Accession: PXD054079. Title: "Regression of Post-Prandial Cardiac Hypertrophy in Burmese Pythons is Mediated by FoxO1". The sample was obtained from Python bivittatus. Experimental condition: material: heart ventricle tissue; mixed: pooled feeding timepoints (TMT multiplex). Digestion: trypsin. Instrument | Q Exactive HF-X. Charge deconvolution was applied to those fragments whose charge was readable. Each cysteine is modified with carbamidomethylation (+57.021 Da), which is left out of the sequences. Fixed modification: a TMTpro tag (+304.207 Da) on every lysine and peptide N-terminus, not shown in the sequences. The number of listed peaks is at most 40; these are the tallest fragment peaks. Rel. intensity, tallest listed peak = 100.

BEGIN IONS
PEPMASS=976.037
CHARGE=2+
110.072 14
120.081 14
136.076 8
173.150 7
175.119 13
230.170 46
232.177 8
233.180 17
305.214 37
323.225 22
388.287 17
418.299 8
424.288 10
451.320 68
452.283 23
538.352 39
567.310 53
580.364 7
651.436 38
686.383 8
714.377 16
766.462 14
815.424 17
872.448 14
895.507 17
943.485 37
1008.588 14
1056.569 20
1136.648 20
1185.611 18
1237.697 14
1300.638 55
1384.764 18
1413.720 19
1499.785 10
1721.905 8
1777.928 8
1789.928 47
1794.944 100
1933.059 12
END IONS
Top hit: FDFTGALEDISK (prob. 99%)
Modified residues: only the fixed ones; Formula: C77[13C]14H141N15[15N]4O27; Monoisotopic mass: 1950.0595 Da; Bond coverage: 11 of 11; From protein: Aspartate aminotransferase (GOT2, A0A9F2R7H5); Position in protein: 183-194; Cleavage: one end was not made by the enzyme; Residues the ladder does not order: none
Fragment ions: 451.320: y1 | 1300.638: b9 | 567.310: b2 | 538.352: y2 | 651.436: y3 | 305.214: intact tag | 943.485: b6 | 452.283: b1 | 1136.648: y8 | 1056.569: b7 | 1413.720: b10 | 1384.764: y10 | 1185.611: b8 | 815.424: b4 | 895.507: y5 | 714.377: b3 | 1237.697: y9 | 120.081: imm. F | 766.462: y4 | 872.448: b5 | 1008.588: y6 | 1499.785: y11 | 424.288: a1 | 686.383: a3